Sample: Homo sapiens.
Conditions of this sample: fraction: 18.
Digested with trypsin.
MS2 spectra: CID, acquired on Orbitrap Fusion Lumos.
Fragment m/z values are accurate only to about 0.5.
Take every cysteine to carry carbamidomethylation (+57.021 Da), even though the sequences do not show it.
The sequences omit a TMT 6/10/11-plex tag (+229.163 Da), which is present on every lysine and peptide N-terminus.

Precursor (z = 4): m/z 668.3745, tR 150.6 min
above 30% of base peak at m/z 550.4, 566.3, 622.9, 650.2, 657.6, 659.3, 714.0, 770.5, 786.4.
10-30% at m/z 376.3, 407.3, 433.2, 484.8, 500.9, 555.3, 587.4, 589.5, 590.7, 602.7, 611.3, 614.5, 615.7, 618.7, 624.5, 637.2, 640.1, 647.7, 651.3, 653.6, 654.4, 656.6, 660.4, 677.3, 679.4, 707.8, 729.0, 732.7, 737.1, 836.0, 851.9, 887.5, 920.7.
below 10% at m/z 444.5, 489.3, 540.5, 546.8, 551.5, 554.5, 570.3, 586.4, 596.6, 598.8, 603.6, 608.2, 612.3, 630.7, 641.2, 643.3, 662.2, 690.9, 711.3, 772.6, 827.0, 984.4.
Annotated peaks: 376.3 -> y1 +K, 566.3 -> y7++, 622.9 -> y8++ +L, 786.4 -> y11++ +DVI, 836.0 -> y12++ +V, 887.5 -> b7, 444.5 -> b7++, 714.0 -> b12++, 770.5 -> b13++ +L, 851.9 -> b14++ +Y, 920.7 -> b15++ +H, 984.4 -> b16++ +Q, 657.6 -> b11++ or y15+++, 729.0 -> y10++ or y17+++
Sequence: VTGLTEGLVDVILYHQPDDK (99%)
Modified residues: only the fixed ones
Molecular formula: C115[13C]8H198N26[15N]2O37
Precursor mass error: +0.3 ppm
Cleavages seen: 9 of 19
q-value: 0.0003
Protein match: Isoform 2 of Heterogeneous nuclear ribonucleoprotein R (HNRNPR, O43390-2)
Residues: 269-288